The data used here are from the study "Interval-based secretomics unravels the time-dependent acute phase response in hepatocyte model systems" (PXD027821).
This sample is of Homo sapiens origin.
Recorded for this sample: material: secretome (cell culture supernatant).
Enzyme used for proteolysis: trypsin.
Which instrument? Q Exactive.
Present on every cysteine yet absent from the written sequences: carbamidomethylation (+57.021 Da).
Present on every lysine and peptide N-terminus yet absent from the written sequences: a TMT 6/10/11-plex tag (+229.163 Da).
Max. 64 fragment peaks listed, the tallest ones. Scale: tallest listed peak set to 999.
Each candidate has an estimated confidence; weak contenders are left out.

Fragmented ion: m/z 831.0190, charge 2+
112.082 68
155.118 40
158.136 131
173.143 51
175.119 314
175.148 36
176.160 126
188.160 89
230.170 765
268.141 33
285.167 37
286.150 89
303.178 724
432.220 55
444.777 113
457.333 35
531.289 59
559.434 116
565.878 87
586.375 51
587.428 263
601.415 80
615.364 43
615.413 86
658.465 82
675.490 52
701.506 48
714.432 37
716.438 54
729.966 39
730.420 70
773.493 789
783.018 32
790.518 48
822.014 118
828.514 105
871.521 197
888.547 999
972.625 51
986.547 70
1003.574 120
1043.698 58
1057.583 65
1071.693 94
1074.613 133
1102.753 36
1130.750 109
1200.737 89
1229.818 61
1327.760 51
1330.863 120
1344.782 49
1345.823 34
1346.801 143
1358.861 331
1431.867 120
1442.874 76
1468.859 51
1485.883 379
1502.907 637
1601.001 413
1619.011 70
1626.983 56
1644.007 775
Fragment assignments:
ion	m/z
y1 +R	175.119
y2 +Q	303.178
y3 +E	432.220
y4 +V	531.289
y5 +K	888.547
y5++	444.777
y6 +D	1003.574
y7 +A	1074.613
b1 +K	587.428
b2 +A	658.465
b3 +D	773.493
b4 +K	1130.750
b4++	565.878
b5 +V	1229.818
b5++	615.413
b6 +E	1358.861
y2-H2O	285.167
y2-NH3	286.150
y5-NH3	871.521
y6-NH3	986.547
y7-NH3	1057.583
a1	559.434
a4	1102.753
a6	1330.863
prec-H2O++	822.014
int. KV	457.333
int. KVE	586.375
int. KVEQ	714.432
intact tag	230.170
Putative IDs:
- KADKVEQR: confident, 99%
Modified residues: only the fixed ones; Formula: C64[13C]12H132N17[15N]3O20; Calculated monoisotopic mass: 1660.0240 Da; Explained intensity: 59%; Bond coverage: 7 of 7; Protein match: T-complex protein 1 subunit eta (CCT7, Q99832); Location: 145-152; Taxon: Homo sapiens; Measured neutral mass: 1660.023 Da; Order not fixed by the main ion series: none